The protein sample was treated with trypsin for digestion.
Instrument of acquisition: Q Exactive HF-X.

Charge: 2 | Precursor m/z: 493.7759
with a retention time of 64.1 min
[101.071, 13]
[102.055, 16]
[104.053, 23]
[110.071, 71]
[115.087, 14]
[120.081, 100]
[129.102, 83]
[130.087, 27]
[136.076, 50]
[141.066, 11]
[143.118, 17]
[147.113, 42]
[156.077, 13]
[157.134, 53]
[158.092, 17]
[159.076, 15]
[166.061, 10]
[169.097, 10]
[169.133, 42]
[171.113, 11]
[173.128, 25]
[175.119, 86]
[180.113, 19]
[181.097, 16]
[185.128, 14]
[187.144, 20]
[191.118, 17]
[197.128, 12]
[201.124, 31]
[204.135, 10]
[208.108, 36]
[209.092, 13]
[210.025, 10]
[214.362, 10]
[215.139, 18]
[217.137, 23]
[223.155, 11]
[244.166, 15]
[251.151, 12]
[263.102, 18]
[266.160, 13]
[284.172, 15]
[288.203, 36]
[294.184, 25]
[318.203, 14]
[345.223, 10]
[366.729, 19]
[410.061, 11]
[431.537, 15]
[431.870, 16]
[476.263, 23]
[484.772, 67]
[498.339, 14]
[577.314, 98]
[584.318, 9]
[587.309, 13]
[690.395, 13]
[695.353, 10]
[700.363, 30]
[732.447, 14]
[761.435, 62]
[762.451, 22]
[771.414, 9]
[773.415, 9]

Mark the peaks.
- a1, 101.071
- imm. M, 104.053
- y1-NH3, 158.092
- y1, 175.119
- b2-H2O, 208.108
- b2-NH3, 209.092
- y3, 345.223
- y4, 476.263
- p-H2O++, 484.772
- y5, 577.314
- y6, 690.395
- b7-H2O, 695.353
- y7, 761.435

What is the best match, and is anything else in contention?
- QPAITMAVR (99%)

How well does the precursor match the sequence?
Using the theoretical m/z of 493.7762, one obtains an error of -0.6 ppm.

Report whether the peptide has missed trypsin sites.
Missed sites: 0.

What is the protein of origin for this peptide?
SOUL heme-binding protein (DPMN_107553, A0A9D4K701, Dreissena polymorpha), residues 176 to 184.